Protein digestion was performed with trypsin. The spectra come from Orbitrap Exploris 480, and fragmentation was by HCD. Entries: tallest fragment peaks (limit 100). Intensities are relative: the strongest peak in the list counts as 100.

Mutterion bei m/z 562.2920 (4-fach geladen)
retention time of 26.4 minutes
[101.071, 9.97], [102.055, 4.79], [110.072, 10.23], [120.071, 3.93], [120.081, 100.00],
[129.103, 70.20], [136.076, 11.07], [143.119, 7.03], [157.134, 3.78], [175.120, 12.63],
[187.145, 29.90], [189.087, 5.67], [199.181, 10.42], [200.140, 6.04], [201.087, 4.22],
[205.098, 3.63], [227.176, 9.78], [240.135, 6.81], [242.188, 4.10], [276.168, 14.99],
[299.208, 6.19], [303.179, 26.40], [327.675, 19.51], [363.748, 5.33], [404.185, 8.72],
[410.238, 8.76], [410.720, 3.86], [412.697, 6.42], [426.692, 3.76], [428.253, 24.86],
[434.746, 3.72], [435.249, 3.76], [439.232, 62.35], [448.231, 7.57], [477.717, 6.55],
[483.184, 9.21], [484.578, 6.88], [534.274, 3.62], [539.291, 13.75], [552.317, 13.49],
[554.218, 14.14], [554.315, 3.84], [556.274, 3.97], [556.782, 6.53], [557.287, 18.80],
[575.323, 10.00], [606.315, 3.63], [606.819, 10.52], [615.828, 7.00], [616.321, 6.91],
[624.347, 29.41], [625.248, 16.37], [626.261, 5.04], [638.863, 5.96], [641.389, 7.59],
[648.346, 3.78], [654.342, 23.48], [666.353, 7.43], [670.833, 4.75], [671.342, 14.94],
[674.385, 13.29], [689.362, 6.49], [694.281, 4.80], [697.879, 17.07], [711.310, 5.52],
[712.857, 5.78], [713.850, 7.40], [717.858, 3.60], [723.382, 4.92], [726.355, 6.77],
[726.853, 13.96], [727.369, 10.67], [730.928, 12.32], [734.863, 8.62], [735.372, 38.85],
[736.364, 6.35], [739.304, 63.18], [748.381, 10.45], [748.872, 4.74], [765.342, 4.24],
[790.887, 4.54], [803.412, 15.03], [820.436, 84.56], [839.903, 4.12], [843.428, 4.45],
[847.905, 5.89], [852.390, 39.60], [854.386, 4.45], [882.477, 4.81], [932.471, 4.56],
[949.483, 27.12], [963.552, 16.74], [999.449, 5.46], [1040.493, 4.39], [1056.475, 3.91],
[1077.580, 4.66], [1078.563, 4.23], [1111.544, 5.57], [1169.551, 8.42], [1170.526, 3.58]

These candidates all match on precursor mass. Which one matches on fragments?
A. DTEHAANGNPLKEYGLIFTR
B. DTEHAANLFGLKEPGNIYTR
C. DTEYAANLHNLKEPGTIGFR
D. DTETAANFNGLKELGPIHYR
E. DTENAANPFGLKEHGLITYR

Candidate B, DTEHAANLFGLKEPGNIYTR. Looking at matched b and y ions, we get 8 for A, 26 for B, 1 for C, 2 for D and 4 for E.

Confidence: secure
Fragment matches: 175.120 y1 +R, 276.168 y2 +T, 439.232 y3 +Y, 552.317 y4 +I, 666.353 y5 +N, 723.382 y6 +G, 820.436 y7 +P, 410.720 y7^2+, 949.483 y8 +E, 1077.580 y9 +K, 539.291 y9^2+, 624.347 y11^2+ +GL, 697.879 y12^2+ +F, 882.477 y16^2+, 483.184 b4, 554.218 b5 +A, 625.248 b6 +A, 739.304 b7 +N, 852.390 b8 +L, 426.692 b8^2+, 999.449 b9 +F, 1056.475 b10 +G, 1169.551 b11 +L, 713.850 b13^2+ +KE, 790.887 b15^2+ +PG, 847.905 b16^2+ +N, 648.346 y5-H2O, 803.412 y7-NH3, 615.828 y11-NH3^2+, 689.362 y12-NH3^2+, 189.087 a2, 711.310 a7, 205.098 int FG, 242.188 int LK, 299.208 int GLK, 428.253 int GLKE, 102.055 E immonium, 110.072 H immonium, 120.081 F immonium, 136.076 Y immonium